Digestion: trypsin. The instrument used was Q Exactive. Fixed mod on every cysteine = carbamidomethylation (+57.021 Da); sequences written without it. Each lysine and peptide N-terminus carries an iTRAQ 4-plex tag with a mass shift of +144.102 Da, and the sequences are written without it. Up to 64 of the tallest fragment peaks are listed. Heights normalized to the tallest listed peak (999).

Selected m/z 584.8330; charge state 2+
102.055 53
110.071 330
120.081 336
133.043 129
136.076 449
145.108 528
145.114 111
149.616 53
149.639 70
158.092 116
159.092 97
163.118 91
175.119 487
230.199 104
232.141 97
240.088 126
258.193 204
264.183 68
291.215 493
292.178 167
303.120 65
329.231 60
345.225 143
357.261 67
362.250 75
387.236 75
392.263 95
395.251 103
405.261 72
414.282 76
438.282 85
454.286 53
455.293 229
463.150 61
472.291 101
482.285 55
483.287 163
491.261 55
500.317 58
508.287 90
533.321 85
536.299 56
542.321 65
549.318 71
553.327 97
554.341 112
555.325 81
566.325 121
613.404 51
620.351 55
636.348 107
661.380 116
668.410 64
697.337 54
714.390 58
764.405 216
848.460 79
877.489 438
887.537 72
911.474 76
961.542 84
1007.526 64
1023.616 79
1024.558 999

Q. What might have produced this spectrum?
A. FLQQYGLR
Probability: 0.99
Runners-up: none

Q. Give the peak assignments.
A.
| m/z | ion |
|---|---|
| 120.081 | F immonium |
| 136.076 | Y immonium |
| 145.108 | cleaved tag |
| 158.092 | y(1)-NH3 |
| 175.119 | y(1) |
| 264.183 | a(1) |
| 292.178 | b(1) |
| 345.225 | y(3) |
| 405.261 | b(2) |
| 491.261 | y(4)-NH3 |
| 508.287 | y(4) |
| 533.321 | b(3) |
| 636.348 | y(5) |
| 661.380 | b(4) |
| 764.405 | y(6) |
| 877.489 | y(7) |

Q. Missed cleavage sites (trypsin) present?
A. Missed cleavages: none.

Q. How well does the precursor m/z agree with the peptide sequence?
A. Theory gives m/z 584.8334; the error is then -0.7 ppm.

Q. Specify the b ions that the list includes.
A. b1, b2, b3 and b4.

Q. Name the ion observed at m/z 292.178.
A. The ion observed at m/z 292.178 is b(1). It represents the first residue (F), charge 1+.